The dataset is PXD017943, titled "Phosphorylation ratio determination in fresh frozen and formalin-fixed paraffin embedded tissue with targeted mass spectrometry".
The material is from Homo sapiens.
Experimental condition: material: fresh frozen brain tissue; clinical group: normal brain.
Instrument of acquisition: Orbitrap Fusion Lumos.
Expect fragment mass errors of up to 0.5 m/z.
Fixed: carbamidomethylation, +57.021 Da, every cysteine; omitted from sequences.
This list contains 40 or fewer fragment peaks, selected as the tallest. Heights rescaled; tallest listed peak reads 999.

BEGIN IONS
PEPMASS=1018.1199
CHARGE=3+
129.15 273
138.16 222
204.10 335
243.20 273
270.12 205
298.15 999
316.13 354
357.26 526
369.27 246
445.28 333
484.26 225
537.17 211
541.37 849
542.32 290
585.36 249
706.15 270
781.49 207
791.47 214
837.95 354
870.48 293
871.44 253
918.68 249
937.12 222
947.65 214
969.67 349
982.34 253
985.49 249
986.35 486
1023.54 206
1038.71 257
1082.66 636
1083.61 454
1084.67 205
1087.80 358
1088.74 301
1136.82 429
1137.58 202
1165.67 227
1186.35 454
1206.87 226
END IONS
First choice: DSLEAS[Phospho]PVLEDNSSHKT[Phospho]PDSLEPSPLK
Posterior probability: 0.75
Competing matches: DSLEAS[Phospho]PVLEDNSS[Phospho]HKTPDSLEPSPLK (confidence 0.10); DSLEAS[Phospho]PVLEDNS[Phospho]SHKTPDSLEPSPLK (confidence 0.10)
Protein match: Ankyrin-2 (ANK2, Q01484); Protein's organism: Homo sapiens; Observed mass: 3051.338 Da
Marked peaks (best match): 129.15 y1-H2O, 243.20 y2-NH3, 298.15 b3-H2O, 316.13 b3, 357.26 y3, 445.28 b4, 541.37 y5, 542.32 y5 isotope, 585.36 b6-H3PO4, 781.49 b8-H3PO4, 837.95 b23-H3PO4+++ or b22+++, 870.48 y8, 937.12 b17-H3PO4++, 969.67 b26+++, 985.49 y9, 986.35 b17++, 1023.54 b10-H3PO4, 1038.71 y19-H3PO4++, 1082.66 y10, 1083.61 y10 isotope, 1087.80 y19++, 1136.82 y21-H3PO4++ or y20++, 1165.67 y11-H3PO4